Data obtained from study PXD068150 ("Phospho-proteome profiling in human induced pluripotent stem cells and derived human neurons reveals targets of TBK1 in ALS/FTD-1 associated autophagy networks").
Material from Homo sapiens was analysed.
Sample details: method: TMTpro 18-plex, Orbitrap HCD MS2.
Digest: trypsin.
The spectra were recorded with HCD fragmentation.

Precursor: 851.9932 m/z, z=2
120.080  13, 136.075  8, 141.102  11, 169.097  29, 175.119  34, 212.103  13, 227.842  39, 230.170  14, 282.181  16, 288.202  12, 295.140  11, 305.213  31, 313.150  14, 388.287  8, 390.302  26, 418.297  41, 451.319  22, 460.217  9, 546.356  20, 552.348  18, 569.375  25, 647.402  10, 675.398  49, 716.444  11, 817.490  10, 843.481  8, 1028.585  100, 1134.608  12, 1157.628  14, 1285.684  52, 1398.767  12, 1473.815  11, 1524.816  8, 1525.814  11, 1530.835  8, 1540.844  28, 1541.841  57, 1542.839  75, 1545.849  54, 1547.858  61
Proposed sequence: [TMTpro]-IQEPNTFPAILR
Certainty: 0.99
Mods: a TMTpro tag on the N-terminus | Formula: C72[13C]7H128N18[15N]2O21 | Mass error: -1.2 ppm | Organism: Homo sapiens | Stretches of unproven order: P4-N5, P8-I10
Assignments: 175.119 -> y(1)+, 288.202 -> y(2)+, 569.375 -> y(5)+, 716.444 -> y(6)+, 817.490 -> y(7)+, 1028.585 -> y(9)+, 1157.628 -> y(10)+, 1285.684 -> y(11)+, 418.297 -> b(1)+, 546.356 -> b(2)+, 675.398 -> b(3)+, 1134.608 -> b(7)+, 552.348 -> y(5)-NH3+, 1398.767 -> b(10)-NH3+, 390.302 -> a(1)+, 647.402 -> a(3)+, 843.481 -> p-NH3++, 141.102 -> int(PA-CO), 169.097 -> int(PA), 212.103 -> int(PN), 282.181 -> int(PAI), 295.140 -> int(PNT-H2O), 313.150 -> int(PNT), 460.217 -> int(PNTF), 120.080 -> Imm-F, 305.213 -> whole tag